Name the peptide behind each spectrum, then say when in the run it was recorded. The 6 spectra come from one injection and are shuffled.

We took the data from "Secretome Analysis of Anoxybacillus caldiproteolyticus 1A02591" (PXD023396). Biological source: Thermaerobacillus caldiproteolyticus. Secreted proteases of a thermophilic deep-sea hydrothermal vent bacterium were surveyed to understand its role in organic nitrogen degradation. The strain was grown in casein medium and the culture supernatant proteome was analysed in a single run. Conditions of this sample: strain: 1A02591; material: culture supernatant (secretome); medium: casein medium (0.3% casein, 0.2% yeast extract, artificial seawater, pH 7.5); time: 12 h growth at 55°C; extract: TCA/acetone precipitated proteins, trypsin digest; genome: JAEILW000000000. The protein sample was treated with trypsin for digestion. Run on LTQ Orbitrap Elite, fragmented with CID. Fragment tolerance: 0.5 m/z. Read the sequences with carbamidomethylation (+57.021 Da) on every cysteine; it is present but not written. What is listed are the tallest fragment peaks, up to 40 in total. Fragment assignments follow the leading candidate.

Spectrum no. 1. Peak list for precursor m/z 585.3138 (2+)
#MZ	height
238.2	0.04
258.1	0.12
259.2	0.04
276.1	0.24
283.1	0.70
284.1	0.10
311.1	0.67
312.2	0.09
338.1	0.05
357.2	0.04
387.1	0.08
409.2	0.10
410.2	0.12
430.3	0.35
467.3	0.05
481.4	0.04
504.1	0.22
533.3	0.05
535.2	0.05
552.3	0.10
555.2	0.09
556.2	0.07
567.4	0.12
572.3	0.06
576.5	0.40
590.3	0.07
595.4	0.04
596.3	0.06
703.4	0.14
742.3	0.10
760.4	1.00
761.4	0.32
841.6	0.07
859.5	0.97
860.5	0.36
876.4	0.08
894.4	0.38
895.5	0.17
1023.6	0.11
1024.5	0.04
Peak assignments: y2 +EK = 276.1, y4 +KE = 533.3, y5 +G = 590.3, y6 +L = 703.4, y7 +G = 760.4, y8 +V = 859.5, y8^2 = 430.3, y9^2 +F = 504.1, b2 +YF = 311.1, b3 +V = 410.2, b4 +G = 467.3, b8 = 894.4, b9 +E = 1023.6, y2-H2O = 258.1, y3-H2O = 387.1, y5-H2O = 572.3, y7-H2O = 742.3, y8-H2O = 841.6, b8-H2O = 876.4, a2 = 283.1, a5 = 552.3, prec-H2O^2 = 576.5, y7 iso1 = 761.4, y8 iso1 = 860.5, b8 iso1 = 895.5, b9 iso1 = 1024.5
Match: YFVGLGKEEK
How sure: 99%
Recorded at 49.0 min

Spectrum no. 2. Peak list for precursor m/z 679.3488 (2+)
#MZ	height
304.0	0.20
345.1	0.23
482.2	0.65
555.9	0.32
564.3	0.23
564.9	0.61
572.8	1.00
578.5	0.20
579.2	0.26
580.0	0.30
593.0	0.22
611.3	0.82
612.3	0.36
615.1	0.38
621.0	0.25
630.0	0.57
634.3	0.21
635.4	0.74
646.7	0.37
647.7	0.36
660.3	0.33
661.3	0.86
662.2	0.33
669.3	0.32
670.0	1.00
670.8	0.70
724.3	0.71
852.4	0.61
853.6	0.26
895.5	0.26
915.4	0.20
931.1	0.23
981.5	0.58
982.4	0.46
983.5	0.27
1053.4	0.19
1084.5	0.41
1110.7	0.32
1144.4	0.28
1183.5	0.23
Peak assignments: y3 +AVR = 345.1, y4 +H = 482.2, y5 +E = 611.3, y6 +I = 724.3, y7 +Q = 852.4, y8 +E = 981.5, y9 +Y = 1144.4, y9^2 = 572.8, y10^2 +N = 630.0, b5 = 634.3, b9 = 1084.5, b10 +V = 1183.5, y10-H2O^2 = 621.0, prec-H2O^2 = 670.0, y5 iso1 = 612.3, y8 iso1 = 982.4
Match: VNYEQIEHAVR
How sure: 99%
Recorded at 55.7 min

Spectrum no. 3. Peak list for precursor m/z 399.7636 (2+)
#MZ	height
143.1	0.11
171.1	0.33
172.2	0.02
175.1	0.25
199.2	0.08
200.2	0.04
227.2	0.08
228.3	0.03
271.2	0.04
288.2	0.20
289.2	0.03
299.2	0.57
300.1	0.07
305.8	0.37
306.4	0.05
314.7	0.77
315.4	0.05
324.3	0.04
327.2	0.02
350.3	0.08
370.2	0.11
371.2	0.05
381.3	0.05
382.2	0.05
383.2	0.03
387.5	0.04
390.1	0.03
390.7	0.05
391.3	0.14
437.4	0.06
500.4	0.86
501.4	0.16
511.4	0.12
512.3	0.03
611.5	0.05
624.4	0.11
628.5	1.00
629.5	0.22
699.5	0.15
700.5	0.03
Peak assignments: y1 +R = 175.1, y2 +L = 288.2, y4 +VI = 500.4, y5 +Q = 628.5, y5^2 = 314.7, y6 +A = 699.5, y6^2 = 350.3, b2 +VA = 171.1, b3 +Q = 299.2, b5 +VI = 511.4, b6 +L = 624.4, y5-NH3 = 611.5, b4-NH3 = 381.3, a2 = 143.1, a4 = 370.2, y4 iso1 = 501.4, b5 iso1 = 512.3, y5 iso1 = 629.5, y6 iso1 = 700.5
Match: VAQVILR
How sure: 98%
Recorded at 48.0 min

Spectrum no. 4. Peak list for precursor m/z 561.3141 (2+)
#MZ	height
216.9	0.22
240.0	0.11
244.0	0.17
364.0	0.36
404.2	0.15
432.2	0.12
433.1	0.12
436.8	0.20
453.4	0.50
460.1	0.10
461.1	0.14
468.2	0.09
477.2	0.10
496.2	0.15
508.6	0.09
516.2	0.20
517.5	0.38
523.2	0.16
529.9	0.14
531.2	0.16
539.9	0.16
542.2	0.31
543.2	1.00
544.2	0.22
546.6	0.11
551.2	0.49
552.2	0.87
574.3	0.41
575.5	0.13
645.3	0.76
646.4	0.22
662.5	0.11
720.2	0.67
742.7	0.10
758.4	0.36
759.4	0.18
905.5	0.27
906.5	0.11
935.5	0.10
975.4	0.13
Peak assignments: y3 +KEK = 404.2, y5 +GL = 574.3, y6 +A = 645.3, y7 +I = 758.4, y8 +F = 905.5, y8^2 = 453.4, b2 +SE = 216.9, b3 +F = 364.0, b4 +I = 477.2, b9 = 975.4, prec-H2O^2 = 552.2, y5 iso1 = 575.5, y6 iso1 = 646.4, y7 iso1 = 759.4, y8 iso1 = 906.5
Match: SEFIAGLKEK
How sure: 99%
Recorded at 49.7 min

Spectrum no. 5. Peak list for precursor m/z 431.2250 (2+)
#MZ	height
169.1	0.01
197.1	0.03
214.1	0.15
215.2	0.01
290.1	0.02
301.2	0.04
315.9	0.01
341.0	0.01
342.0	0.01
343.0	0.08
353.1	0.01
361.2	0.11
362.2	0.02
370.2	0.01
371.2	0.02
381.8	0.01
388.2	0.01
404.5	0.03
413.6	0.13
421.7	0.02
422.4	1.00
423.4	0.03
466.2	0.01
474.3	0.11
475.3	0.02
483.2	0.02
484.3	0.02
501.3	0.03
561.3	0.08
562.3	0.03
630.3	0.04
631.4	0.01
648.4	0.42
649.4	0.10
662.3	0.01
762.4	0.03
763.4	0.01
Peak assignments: y2 +DR = 290.1, y3 +A = 361.2, y4 +L = 474.3, y5 +S = 561.3, y6 +S = 648.4, y7 +N = 762.4, b2 +VN = 214.1, b3 +S = 301.2, b4 +S = 388.2, b5 +L = 501.3, y6-H2O = 630.3, b2-NH3 = 197.1, b4-NH3 = 371.2, prec-H2O^2 = 422.4, y3 iso1 = 362.2, y4 iso1 = 475.3, y5 iso1 = 562.3, y6 iso1 = 649.4, y7 iso1 = 763.4
Match: VNSSLADR
How sure: 99%
Recorded at 22.5 min

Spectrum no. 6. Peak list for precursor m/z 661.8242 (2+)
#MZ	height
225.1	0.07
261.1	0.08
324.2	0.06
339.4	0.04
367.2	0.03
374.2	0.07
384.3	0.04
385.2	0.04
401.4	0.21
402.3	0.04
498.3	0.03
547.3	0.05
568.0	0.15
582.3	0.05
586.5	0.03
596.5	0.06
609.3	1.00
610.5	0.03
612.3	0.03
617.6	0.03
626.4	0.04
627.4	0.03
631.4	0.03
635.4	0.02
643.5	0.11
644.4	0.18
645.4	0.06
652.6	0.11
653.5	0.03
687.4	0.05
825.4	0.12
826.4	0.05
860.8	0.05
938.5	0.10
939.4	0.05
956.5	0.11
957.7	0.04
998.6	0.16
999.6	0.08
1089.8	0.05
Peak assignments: y2 +NK = 261.1, y5 +SAY = 582.3, y7 +DQ = 825.4, y8 +I = 938.5, y10^2 +PV = 568.0, y11^2 +G = 596.5, b4 = 385.2, b5 +I = 498.3, b4-H2O = 367.2, prec-H2O^2 = 652.6, y7 iso1 = 826.4, y8 iso1 = 939.4
Match: MGPVIDQSAYNK
How sure: 99%
Recorded at 51.7 min